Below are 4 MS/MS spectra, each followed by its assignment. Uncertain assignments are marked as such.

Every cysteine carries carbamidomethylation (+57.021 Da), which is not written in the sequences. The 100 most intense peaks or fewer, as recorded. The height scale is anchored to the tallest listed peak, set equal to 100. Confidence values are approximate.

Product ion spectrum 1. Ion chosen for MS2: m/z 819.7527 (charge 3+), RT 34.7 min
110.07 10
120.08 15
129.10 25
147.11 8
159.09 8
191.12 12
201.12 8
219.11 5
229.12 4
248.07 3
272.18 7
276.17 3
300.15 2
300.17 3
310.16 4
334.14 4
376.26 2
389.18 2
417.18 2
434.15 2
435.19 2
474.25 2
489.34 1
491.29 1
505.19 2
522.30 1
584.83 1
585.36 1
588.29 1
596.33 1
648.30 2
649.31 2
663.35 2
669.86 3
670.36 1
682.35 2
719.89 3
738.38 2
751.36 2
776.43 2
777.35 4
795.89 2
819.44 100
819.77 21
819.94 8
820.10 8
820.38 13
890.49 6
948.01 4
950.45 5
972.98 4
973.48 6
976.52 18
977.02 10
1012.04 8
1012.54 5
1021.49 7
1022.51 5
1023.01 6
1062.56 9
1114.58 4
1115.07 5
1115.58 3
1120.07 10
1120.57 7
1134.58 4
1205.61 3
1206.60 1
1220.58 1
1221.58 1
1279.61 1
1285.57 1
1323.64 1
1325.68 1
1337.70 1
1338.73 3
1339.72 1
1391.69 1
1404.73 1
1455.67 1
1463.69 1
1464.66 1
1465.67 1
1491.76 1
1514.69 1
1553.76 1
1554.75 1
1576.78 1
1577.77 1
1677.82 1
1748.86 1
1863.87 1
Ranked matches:
- AFDTAGN[+0.9840]GYCRSEGVVAVLLTKK - 90%
Monoisotopic mass: 2456.2370 Da
Protein: Fatty acid synthase (FASN, P49327)
Peak assignments:
ion	m/z
F immonium	120.08
y1-H2O	129.10
y1	147.11
a2	191.12
b2	219.11
b3	334.14
y3	376.26
b4-H2O	417.18
b4	435.19
y4	489.34
y16^2	890.49
y17^2	948.01
y18^2	976.52
y18^2 M+1	977.02
y19^2	1012.04
y19^2 M+1	1012.54
y20^2	1062.56
y21^2	1120.07
y21^2 M+1	1120.57

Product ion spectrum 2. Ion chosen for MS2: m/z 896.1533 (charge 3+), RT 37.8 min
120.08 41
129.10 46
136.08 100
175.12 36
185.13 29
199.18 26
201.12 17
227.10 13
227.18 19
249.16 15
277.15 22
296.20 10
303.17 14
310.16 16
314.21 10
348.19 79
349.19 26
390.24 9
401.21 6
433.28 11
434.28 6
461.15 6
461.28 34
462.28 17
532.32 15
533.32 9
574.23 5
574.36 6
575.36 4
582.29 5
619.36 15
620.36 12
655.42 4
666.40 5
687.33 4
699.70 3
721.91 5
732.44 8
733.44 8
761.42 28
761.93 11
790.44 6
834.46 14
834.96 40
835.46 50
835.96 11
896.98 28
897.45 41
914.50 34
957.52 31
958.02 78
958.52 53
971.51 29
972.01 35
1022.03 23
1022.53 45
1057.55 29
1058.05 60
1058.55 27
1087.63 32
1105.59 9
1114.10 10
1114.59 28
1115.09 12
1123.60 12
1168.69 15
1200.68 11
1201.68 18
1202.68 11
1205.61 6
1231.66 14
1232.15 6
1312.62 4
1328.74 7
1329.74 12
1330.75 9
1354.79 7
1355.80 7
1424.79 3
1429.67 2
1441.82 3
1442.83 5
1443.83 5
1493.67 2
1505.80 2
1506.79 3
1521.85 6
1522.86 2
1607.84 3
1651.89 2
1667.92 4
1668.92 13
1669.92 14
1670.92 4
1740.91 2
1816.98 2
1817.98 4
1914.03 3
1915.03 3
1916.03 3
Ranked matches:
- ALYLIATN[+0.9840]GTPELQNPEKLSPIFR - 95%
Monoisotopic mass: 2685.4378 Da
Protein: Serine/threonine-protein kinase PAK 2 (PAK2, Q13177)
Peak assignments:
ion	m/z
F immonium	120.08
Y immonium	136.08
y1	175.12
b2	185.13
b3	348.19
b3 M+1	349.19
internal LYL	390.24
a4	433.28
a4 M+1	434.28
b4	461.28
b4 M+1	462.28
y4	532.32
y4 M+1	533.32
b5	574.36
b5 M+1	575.36
internal PELQN	582.29
y5	619.36
y5 M+1	620.36
y6	732.44
y6 M+1	733.44
y14^2	834.46
y10	1200.68
y11	1328.74
y12-NH3	1424.79
y12	1441.82
y14	1667.92

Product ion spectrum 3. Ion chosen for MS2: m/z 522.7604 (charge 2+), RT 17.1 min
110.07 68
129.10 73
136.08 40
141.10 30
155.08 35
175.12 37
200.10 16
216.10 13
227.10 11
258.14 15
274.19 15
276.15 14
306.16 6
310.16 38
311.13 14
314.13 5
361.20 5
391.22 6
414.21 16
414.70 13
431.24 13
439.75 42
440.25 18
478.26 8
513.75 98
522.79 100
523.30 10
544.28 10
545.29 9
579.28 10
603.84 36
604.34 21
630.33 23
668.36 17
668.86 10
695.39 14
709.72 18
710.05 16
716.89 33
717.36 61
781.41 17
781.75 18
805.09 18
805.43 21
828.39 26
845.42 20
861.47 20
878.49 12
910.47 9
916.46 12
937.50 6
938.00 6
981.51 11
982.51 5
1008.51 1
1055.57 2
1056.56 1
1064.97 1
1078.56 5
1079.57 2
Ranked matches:
- QAQSK[+226.0776]EK - 90%
Monoisotopic mass: 1043.5070 Da
Protein: ATP-binding cassette sub-family F member 2 (ABCF2, Q9UG63)
Peak assignments:
ion	m/z
y1-H2O	129.10
b2	200.10
y2-H2O	258.14
y2	276.15
b3-NH3	311.13
y5-H2O^2	414.21
y5-NH3^2	414.70
parent-H2O^2	513.75
y3	630.33
y4	717.36
y5-NH3	828.39
y5	845.42
y6	916.46

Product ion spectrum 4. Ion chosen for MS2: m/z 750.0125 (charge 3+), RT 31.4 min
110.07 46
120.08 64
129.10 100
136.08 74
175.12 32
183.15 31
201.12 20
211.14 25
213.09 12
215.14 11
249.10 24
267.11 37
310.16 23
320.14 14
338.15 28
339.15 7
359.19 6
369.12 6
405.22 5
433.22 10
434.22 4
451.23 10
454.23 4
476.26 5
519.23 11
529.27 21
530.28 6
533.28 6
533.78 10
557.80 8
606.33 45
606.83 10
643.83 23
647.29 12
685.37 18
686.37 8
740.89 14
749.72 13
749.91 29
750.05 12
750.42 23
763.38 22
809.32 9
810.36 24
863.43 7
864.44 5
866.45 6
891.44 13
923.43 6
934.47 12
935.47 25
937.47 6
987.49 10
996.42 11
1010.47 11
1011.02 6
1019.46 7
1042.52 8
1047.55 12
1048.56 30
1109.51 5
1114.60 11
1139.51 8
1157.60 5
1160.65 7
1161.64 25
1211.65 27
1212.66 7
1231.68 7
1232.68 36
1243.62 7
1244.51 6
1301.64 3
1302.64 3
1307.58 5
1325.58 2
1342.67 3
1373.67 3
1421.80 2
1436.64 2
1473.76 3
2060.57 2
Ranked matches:
- KNSN[+0.9840]VDSSYLESLYQSCPR - 45%
- KN[+0.9840]SNVDSSYLESLYQSCPR - 40%
- other - 15%
These differ only in where the modification sits.
Protein: Zinc finger CCCH-type antiviral protein 1 (ZC3HAV1, Q7Z2W4)
Peak assignments (best match):
ion	m/z
Y immonium	136.08
y1	175.12
y4	519.23
y5	647.29
y6	810.36
y7	923.43
b9	996.42
y8	1010.47
b10	1109.51
y9	1139.51
b12-H2O	1307.58
b12	1325.58

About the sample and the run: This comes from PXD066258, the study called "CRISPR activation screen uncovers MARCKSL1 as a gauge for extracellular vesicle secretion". Taxon: Homo sapiens. The study asks how cells balance plasma membrane budding and late endosome fusion in extracellular vesicle release, following up a CRISPRa screen that identified MARCKSL1 as a regulator of CD63 surface display. These runs are gel bands from TurboID proximity biotinylation pull-downs used to find MARCKSL1 interaction partners in human cells. The digest was prepared with trypsin. Precursor fragmentation: HCD.